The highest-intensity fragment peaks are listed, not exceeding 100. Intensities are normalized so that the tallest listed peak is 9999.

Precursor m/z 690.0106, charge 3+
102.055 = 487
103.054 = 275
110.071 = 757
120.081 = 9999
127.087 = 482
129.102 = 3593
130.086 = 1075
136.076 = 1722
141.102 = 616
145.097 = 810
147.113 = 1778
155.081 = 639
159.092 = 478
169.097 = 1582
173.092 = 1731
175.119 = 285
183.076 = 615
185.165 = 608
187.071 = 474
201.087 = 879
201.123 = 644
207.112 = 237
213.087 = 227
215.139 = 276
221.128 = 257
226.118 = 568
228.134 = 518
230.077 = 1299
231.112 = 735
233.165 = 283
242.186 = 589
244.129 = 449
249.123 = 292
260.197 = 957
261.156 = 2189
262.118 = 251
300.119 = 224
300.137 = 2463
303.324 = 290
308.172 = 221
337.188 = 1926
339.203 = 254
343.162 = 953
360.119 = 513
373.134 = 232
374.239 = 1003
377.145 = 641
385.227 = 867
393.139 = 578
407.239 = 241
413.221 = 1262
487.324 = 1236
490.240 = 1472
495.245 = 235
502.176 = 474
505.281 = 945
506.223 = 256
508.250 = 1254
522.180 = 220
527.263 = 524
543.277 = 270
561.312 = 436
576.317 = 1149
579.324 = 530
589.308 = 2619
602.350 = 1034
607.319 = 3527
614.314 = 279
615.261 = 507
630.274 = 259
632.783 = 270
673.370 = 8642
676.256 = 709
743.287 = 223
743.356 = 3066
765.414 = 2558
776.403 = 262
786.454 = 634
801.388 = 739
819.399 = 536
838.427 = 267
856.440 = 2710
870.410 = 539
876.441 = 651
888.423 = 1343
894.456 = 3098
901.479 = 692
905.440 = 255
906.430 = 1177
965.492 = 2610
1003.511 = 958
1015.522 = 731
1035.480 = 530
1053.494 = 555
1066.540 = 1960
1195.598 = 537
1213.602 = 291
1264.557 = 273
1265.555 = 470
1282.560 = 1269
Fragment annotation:
- 147.113: y_1 +K
- 261.156: y_2 +N
- 374.239: y_3 +I
- 505.281: y_4 +M
- 576.317: y_5 +A
- 673.370: y_6 +P
- 337.188: y_6++
- 786.454: y_7 +L
- 901.479: y_8 +D
- 1015.522: y_9 +N
- 201.087: b_2 +EA
- 508.250: b_5 +GIH
- 607.319: b_6 +V
- 819.399: b_8 +PD
- 906.430: b_9 +S
- 1053.494: b_10 +F
- 1282.560: b_12 +ND
- 129.102: y_1-H2O
- 130.086: y_1-NH3
- 244.129: y_2-NH3
- 183.076: b_2-H2O
- 490.240: b_5-H2O
- 589.308: b_6-H2O
- 801.388: b_8-H2O
- 888.423: b_9-H2O
- 1035.480: b_10-H2O
- 1264.557: b_12-H2O
- 632.783: b_12-H2O++
- 102.055: a_1
- 173.092: a_2
- 579.324: a_6
- 141.102: internal-PA-CO
- 169.097: internal-PA
- 213.087: internal-PD
- 228.134: internal-IN
- 230.077: internal-ND
- 262.118: internal-FN
- 300.119: internal-PDS
- 300.137: internal-PAM
- 308.172: internal-GIH
- 343.162: internal-NDL
- 377.145: internal-FND
- 407.239: internal-GIHV
- 413.221: internal-LPAM
- 527.263: internal-PAMIN
- 676.256: internal-PDSFND
- 110.071: H immonium
- 120.081: F immonium
Plausible peptides: {"EAGIHVPDSFNDLPAMINK": "99%"}
Modifications: none
Chemical formula: C91H142N24O29S
Calculated monoisotopic mass: 2067.0095 Da
Explained intensity: 63%
Stretches of unproven order: E1-A2, G3-H5, P7-D8

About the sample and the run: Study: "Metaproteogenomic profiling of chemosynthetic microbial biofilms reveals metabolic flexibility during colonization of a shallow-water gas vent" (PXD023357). Sample conditions: organism: microbial mat metagenome (Epsilon- and Gammaproteobacteria); material: filamentous microbial biofilm; setting: shallow-water marine gas vent, about 3 m depth; extract: total protein, Laemmli buffer and urea, in-gel trypsin digest; method: label-free nanoLC-MS/MS, C18, Q Exactive HF, data-dependent acquisition. Protease: trypsin.